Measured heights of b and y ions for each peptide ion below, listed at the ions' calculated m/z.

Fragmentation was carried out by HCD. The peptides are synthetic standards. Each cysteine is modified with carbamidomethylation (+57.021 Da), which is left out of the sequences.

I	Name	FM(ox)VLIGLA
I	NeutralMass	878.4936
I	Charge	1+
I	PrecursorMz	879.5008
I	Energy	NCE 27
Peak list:
{203.1390, 7} [y2]
{260.1605, 5} [y3]
{295.1111, 32} [b2]
{373.2445, 7} [y4]
{394.1795, 70} [b3]
{486.3286, 10} [y5]
{507.2636, 100} [b4]
{585.3970, 7} [y6]
{620.3477, 55} [b5]
{677.3691, 30} [b6]
{790.4532, 14} [b7]
$$$$

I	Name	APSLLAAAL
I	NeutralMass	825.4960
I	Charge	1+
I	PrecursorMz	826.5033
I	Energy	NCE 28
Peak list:
{169.0972, 3} [b2]
{203.1390, 2} [y2]
{256.1292, 9} [b3]
{274.1761, 2} [y3]
{345.2133, 2} [y4]
{369.2133, 29} [b4]
{458.2973, 6} [y5]
{482.2973, 72} [b5]
{553.3344, 96} [b6]
{571.3813, 2} [y6]
{624.3715, 100} [b7]
{695.4086, 60} [b8]
{755.4662, 3} [y8]
$$$$

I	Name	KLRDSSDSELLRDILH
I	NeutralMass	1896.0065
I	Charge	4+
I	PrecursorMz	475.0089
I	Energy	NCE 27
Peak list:
{156.0768, 77} [y1]
{257.1608, 8} [b4(2+)]
{401.7063, 8} [b7(2+)]
{440.2742, 15} [y7(2+)]
{500.5827, 8} [y13(3+)]
{505.9302, 23} [b13(3+)]
{543.6249, 15} [b14(3+)]
{548.3115, 23} [y9(2+)]
{552.6165, 15} [y14(3+)]
{590.3111, 100} [y15(3+)]
{605.8250, 15} [y10(2+)]
{692.8570, 15} [y12(2+)]
{750.3704, 8} [y13(2+)]
{758.3917, 15} [b13(2+)]
{814.9338, 31} [b14(2+)]
$$$$

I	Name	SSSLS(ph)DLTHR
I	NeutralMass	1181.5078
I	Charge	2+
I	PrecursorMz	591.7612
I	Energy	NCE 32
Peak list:
{175.0713, 73} [b2]
{175.1190, 97} [y1]
{262.1034, 26} [b3]
{312.1779, 69} [y2]
{321.1719, 7} [y5(2+)]
{375.1874, 6} [b4]
{404.6711, 8} [y6(2+)]
{413.2256, 100} [y3]
{461.2131, 10} [y7(2+)]
{504.7291, 35} [y8(2+)]
{526.3096, 97} [y4]
{548.2452, 20} [y9(2+)]
{641.3365, 85} [y5]
{808.3349, 67} [y6]
{1008.4510, 16} [y8]
$$$$

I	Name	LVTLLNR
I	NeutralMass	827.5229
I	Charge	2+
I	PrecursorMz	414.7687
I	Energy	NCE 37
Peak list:
{175.1190, 28} [y1]
{213.1598, 15} [b2]
{289.1619, 9} [y2]
{314.2074, 3} [b3]
{402.2459, 29} [y3]
{515.3300, 19} [y4]
{616.3777, 100} [y5]
{715.4461, 13} [y6]
$$$$

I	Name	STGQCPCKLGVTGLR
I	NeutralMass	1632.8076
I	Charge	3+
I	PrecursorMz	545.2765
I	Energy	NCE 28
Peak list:
{175.1190, 2} [y1]
{189.0870, 21} [b2]
{223.6397, 1} [y4(2+)]
{345.2245, 6} [y3]
{374.1670, 4} [b4]
{422.2742, 3} [y8(2+)]
{446.2722, 20} [y4]
{502.2895, 4} [y9(2+)]
{516.7337, 1} [b9(2+)]
{534.1977, 5} [b5]
{545.3406, 8} [y5]
{550.8159, 44} [y10(2+)]
{602.3621, 34} [y6]
{630.8312, 38} [y11(2+)]
{694.8605, 5} [y12(2+)]
{723.3712, 100} [y13(2+)]
{773.8951, 6} [y14(2+)]
{791.2811, 1} [b7]
{843.5411, 2} [y8]
{919.3760, 1} [b8]
{1089.4816, 1} [b10]
{1100.6245, 5} [y10]
$$$$

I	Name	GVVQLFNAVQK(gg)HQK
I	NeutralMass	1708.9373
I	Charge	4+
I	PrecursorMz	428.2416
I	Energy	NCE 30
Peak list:
{147.1128, 35} [y1]
{157.0972, 31} [b2]
{256.1656, 27} [b3]
{275.1714, 16} [y2]
{384.2242, 25} [b4]
{391.7170, 16} [y5(2+)]
{412.2303, 33} [y3]
{441.2512, 52} [y6(2+)]
{476.7698, 56} [y7(2+)]
{497.3082, 26} [b5]
{533.7913, 100} [y8(2+)]
{607.3254, 38} [y9(2+)]
{644.3766, 17} [b6]
{654.3682, 30} [y4]
{663.8675, 40} [y10(2+)]
{782.4268, 53} [y5]
{881.4952, 27} [y6]
{952.5323, 16} [y7]
{1066.5752, 13} [y8]
$$$$

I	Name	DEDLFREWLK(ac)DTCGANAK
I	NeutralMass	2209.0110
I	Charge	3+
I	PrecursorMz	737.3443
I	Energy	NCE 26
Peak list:
{147.1128, 10} [y1]
{245.0768, 26} [b2]
{332.1928, 5} [y3]
{360.1038, 40} [b3]
{460.2514, 18} [y5]
{473.1878, 6} [b4]
{503.7347, 28} [y9(2+)]
{560.2768, 7} [y10(2+)]
{602.7853, 9} [b9(2+)]
{620.2820, 34} [y6]
{687.8381, 19} [b10(2+)]
{721.3298, 36} [y7]
{795.8883, 31} [y13(2+)]
{836.3567, 74} [y8]
{869.4225, 77} [y14(2+)]
{905.4000, 18} [b7]
{925.9645, 38} [y15(2+)]
{983.4780, 100} [y16(2+)]
{1006.4622, 50} [y9]
{1091.4792, 41} [b8]
{1119.5463, 19} [y10]
{1204.5634, 38} [b9]
{1374.6688, 10} [b10]
$$$$

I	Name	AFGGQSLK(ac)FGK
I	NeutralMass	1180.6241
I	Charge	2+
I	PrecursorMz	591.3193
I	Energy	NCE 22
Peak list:
{147.1128, 3} [y1]
{204.1343, 16} [y2]
{219.1128, 36} [b2]
{276.1343, 11} [b3]
{333.1557, 4} [b4]
{351.2027, 23} [y3]
{425.2451, 2} [y7(2+)]
{461.2143, 11} [b5]
{482.2665, 28} [y9(2+)]
{521.3082, 15} [y4]
{548.2463, 3} [b6]
{555.8007, 27} [y10(2+)]
{634.3923, 8} [y5]
{661.3304, 4} [b7]
{721.4243, 30} [y6]
{831.4359, 10} [b8]
{849.4829, 9} [y7]
{906.5043, 15} [y8]
{963.5258, 100} [y9]
{978.5043, 9} [b9]
{1035.5258, 2} [b10]
$$$$

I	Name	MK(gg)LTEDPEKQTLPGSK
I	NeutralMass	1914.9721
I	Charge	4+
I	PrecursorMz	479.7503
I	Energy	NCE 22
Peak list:
{147.1128, 3} [y1]
{194.6132, 22} [y4(2+)]
{234.1448, 2} [y2]
{291.1663, 4} [y3]
{359.1836, 2} [b5(2+)]
{362.2047, 6} [y10(3+)]
{374.1856, 4} [b2]
{388.2191, 100} [y4]
{416.6971, 8} [b6(2+)]
{472.5660, 6} [b11(3+)]
{477.2438, 1} [y13(3+)]
{487.2697, 4} [b3]
{501.3031, 1} [y5]
{510.2607, 1} [b12(3+)]
{514.9385, 1} [y14(3+)]
{542.8035, 21} [y10(2+)]
{588.3174, 4} [b4]
{593.7922, 1} [b9(2+)]
{595.6511, 3} [y15(3+)]
{600.3170, 7} [y11(2+)]
{657.8215, 11} [b10(2+)]
{664.8383, 4} [y12(2+)]
{708.3454, 82} [b11(2+)]
{715.3621, 2} [y13(2+)]
{717.3600, 4} [b5]
{764.8875, 8} [b12(2+)]
{832.3869, 8} [b6]
{1058.4823, 1} [b8]
$$$$

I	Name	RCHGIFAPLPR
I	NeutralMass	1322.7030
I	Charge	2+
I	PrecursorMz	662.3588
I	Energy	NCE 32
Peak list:
{175.1190, 86} [y1]
{272.1717, 63} [y2]
{312.6554, 7} [b5(2+)]
{317.1390, 17} [b2]
{386.1896, 20} [b6(2+)]
{421.7081, 76} [b7(2+)]
{454.1979, 12} [b3]
{470.2345, 32} [b8(2+)]
{482.3085, 31} [y4]
{504.2929, 22} [y9(2+)]
{511.2194, 8} [b4]
{526.7766, 17} [b9(2+)]
{553.3456, 19} [y5]
{575.3029, 10} [b10(2+)]
{584.3082, 37} [y10(2+)]
{624.3035, 22} [b5]
{700.4141, 36} [y6]
{771.3719, 20} [b6]
{813.4981, 10} [y7]
{842.4090, 71} [b7]
{870.5196, 53} [y8]
{939.4618, 7} [b8]
{1007.5785, 68} [y9]
{1052.5458, 100} [b9]
{1149.5986, 17} [b10]
{1167.6091, 76} [y10]
$$$$

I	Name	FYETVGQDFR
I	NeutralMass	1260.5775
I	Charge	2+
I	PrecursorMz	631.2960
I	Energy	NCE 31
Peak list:
{175.1190, 6} [y1]
{311.1390, 40} [b2]
{322.1874, 57} [y2]
{361.1850, 1} [y6(2+)]
{437.2143, 7} [y3]
{440.1816, 10} [b3]
{541.2293, 5} [b4]
{565.2729, 6} [y4]
{622.2944, 88} [y5]
{721.3628, 39} [y6]
{822.4105, 75} [y7]
{951.4531, 100} [y8]
{1114.5164, 11} [y9]
$$$$

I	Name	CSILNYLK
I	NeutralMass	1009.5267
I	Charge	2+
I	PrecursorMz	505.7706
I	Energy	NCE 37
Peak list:
{147.1128, 76} [y1]
{248.0699, 77} [b2]
{260.1969, 70} [y2]
{361.1540, 35} [b3]
{423.2602, 59} [y3]
{474.2381, 7} [b4]
{537.3031, 68} [y4]
{588.2810, 6} [b5]
{650.3872, 100} [y5]
{751.3444, 4} [b6]
{763.4713, 38} [y6]
{850.5033, 31} [y7]
$$$$